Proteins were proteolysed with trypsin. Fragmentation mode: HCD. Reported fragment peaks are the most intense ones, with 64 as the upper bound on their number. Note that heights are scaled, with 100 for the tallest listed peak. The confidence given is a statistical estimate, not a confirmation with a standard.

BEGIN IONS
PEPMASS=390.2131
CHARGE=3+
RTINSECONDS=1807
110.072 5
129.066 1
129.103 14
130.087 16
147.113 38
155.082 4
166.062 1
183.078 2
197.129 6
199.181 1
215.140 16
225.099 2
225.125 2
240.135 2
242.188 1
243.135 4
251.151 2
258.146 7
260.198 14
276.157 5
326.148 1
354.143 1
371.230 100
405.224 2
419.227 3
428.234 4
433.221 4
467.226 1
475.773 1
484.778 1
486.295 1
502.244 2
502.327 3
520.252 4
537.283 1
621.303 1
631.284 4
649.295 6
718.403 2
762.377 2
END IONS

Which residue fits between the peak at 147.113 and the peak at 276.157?
Measured gap 129.044 versus residue mass 129.043: a match to glutamate (E).

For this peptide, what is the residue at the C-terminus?
Lysine, i.e. K.

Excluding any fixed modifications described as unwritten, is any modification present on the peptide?
Yes, the peptide bears deamidation on Q6.

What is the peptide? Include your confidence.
{"EAIHSQ(+0.98)LLEK": 0.99}

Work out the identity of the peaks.
110.07 is imm(H), 129.10 is y1-H2O, 130.09 is y1-NH3, 147.11 is y1, 183.08 is b2-H2O, 215.14 is internal Q(+0.98)L-CO, 225.10 is internal HS, 243.14 is internal Q(+0.98)L, 251.15 is internal IH, 258.15 is y2-H2O, 276.16 is y2, 354.14 is internal HSQ(+0.98), 371.23 is y3-H2O, 419.23 is y7-H2O++, 428.23 is y7++, 433.22 is b4-H2O, 467.23 is internal IHSQ(+0.98), 475.77 is y8-H2O++, 484.78 is y8++, 502.33 is y4, 520.25 is b5-H2O, 649.30 is b6-H2O, 718.40 is y6, 762.38 is b7-H2O

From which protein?
Prefoldin subunit 1 (PFDN1, O60925), residues 74 to 83.

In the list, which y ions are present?
y1, y2, y4, y6, y7 and y8.

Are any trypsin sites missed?
Zero missed sites.

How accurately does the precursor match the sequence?
The error is +3.3 ppm, given a calculated m/z of 390.2118.